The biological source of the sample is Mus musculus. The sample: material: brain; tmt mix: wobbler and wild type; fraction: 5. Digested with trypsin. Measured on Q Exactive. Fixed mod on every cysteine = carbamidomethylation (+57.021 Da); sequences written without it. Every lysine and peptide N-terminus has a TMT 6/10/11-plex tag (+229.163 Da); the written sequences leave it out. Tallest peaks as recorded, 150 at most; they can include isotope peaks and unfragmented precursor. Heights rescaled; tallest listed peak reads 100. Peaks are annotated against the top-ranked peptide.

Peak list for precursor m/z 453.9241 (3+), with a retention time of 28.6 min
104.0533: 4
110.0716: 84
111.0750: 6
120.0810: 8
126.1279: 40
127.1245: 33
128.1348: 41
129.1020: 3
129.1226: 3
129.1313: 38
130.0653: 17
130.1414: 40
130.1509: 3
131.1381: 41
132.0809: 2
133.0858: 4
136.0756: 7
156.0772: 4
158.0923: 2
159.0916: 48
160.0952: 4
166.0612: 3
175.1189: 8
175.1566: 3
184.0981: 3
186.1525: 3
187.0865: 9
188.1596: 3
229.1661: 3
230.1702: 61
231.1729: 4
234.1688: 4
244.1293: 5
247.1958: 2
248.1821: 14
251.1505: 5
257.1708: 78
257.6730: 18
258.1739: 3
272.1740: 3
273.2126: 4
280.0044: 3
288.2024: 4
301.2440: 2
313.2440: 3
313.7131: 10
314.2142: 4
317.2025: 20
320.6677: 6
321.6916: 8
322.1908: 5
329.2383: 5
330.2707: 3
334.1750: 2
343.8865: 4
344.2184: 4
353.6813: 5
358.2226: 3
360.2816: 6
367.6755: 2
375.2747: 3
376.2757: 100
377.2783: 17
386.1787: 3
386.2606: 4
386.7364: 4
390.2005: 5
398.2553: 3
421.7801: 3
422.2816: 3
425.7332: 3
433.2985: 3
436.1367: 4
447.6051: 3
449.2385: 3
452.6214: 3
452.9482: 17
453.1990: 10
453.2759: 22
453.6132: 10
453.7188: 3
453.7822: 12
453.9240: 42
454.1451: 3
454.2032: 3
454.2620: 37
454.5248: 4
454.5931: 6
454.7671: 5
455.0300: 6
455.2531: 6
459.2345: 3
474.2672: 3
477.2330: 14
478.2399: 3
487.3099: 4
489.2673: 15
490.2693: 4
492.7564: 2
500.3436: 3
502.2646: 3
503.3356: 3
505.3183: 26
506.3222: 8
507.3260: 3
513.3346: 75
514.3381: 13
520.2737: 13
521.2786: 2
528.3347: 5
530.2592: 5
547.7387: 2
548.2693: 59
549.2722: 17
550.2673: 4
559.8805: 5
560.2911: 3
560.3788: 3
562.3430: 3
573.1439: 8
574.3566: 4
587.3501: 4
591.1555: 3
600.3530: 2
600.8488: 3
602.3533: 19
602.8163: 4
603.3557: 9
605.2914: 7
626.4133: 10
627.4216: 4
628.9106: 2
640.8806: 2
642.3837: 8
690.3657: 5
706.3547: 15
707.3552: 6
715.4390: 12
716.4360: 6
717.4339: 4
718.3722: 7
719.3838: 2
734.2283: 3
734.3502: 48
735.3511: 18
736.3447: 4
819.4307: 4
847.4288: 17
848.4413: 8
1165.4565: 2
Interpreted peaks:
- y1 +K, 376.2757
- y2 +H, 513.3346
- y2^2+, 257.1708
- y3 +L, 626.4133
- y3^2+, 313.7131
- b1 +C, 390.2005
- b2 +S, 477.2330
- b3 +A, 548.2693
- b4 +W, 734.3502
- b5 +L, 847.4288
- b3-18, 530.2592
- a2, 449.2385
- a3, 520.2737
- a4, 706.3547
- parent^3+, 453.9240
- internal-LH, 251.1505
- immonium H, 110.0716
- immonium W, 159.0916
- intact tag, 230.1702
- tag reporter, 126.1279
- tag reporter, 127.1245
- tag reporter, 128.1348
- tag reporter, 129.1313
- tag reporter, 130.1414
- tag reporter, 131.1381
- immonium H isotope, 111.0750
- immonium W isotope, 160.0952
- intact tag isotope, 231.1729
- y2^2+ isotope, 257.6730
- y2^2+ 2nd isotope, 258.1739
- y3^2+ isotope, 314.2142
- y1 isotope, 377.2783
- parent^3+ isotope, 454.2620
- parent^3+ 2nd isotope, 454.5931
- b2 isotope, 478.2399
- y2 isotope, 514.3381
- a3 isotope, 521.2786
- b3 isotope, 549.2722
- y3 isotope, 627.4216
- a4 isotope, 707.3552
- b4 isotope, 735.3511
Likeliest peptide: CSAWLHK
Posterior probability: 90%
PTMs: only the fixed ones | Formula: C56[13C]8H100N14[15N]2O14S | Monoisotopic mass: 1358.7535 Da | Mass error: -2.2 ppm | Intensity explained: 65% | Bonds covered: 6 of 6 | Protein's organism: Mus musculus | Neutral mass: 1358.750 Da